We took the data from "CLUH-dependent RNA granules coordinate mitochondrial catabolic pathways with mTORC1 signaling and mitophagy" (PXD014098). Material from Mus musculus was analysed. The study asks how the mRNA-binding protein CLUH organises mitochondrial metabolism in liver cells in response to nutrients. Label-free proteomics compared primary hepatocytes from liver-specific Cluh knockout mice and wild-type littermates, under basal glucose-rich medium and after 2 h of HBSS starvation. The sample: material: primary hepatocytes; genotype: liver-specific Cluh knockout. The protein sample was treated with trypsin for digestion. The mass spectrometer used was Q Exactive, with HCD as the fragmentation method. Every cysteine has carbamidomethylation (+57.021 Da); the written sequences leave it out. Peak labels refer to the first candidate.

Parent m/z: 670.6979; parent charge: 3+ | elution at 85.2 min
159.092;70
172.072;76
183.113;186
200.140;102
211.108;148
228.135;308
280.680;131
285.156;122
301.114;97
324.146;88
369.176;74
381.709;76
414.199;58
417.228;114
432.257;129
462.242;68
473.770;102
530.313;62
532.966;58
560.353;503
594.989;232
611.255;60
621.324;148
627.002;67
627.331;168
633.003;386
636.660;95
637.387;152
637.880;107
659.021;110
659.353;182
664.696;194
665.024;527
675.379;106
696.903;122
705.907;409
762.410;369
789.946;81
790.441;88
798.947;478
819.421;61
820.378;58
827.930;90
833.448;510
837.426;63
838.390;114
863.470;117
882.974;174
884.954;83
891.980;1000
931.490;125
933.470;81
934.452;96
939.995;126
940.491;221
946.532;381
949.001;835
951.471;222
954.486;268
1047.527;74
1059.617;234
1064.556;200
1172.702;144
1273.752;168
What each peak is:
- 432.257: y3 +REK
- 560.353: y4 +K
- 280.680: y4^2
- 675.379: y5 +D
- 762.410: y6 +S
- 381.709: y6^2
- 833.448: y7 +A
- 417.228: y7^2
- 946.532: y8 +L
- 473.770: y8^2
- 1059.617: y9 +I
- 530.313: y9^2
- 1172.702: y10 +I
- 1273.752: y11 +T
- 705.907: y12^2 +H
- 798.947: y13^2 +W
- 863.470: y14^2 +E
- 891.980: y15^2 +G
- 594.989: y15^3
- 949.001: y16^2 +N
- 633.003: y16^3
- 228.135: b2 +IN
- 285.156: b3 +G
- 414.199: b4 +E
- 369.176: b6^2 +WH
- 838.390: b7 +T
- 951.471: b8 +I
- 1064.556: b9 +I
- 696.903: y12-H2O^2
- 789.946: y13-H2O^2
- 790.441: y13-NH3^2
- 882.974: y15-H2O^2
- 939.995: y16-H2O^2
- 940.491: y16-NH3^2
- 211.108: b2-NH3
- 820.378: b7-H2O
- 934.452: b8-NH3
- 1047.527: b9-NH3
- 659.353: b12-H2O^2
- 200.140: a2
- 664.696: p-H2O^3
- 665.024: p-NH3^3
- 172.072: int(NG)
- 301.114: int(NGE)
- 324.146: int(WH)
- 159.092: immonium W
Possible peptides: {"INGEWHTIILASDKREK": "99%"}
Calculated mass: 2009.0694 Da
Precursor error: +1.2 ppm
Bonds covered: 14 of 16
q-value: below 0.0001
Order not shown by the fragments: R15-K17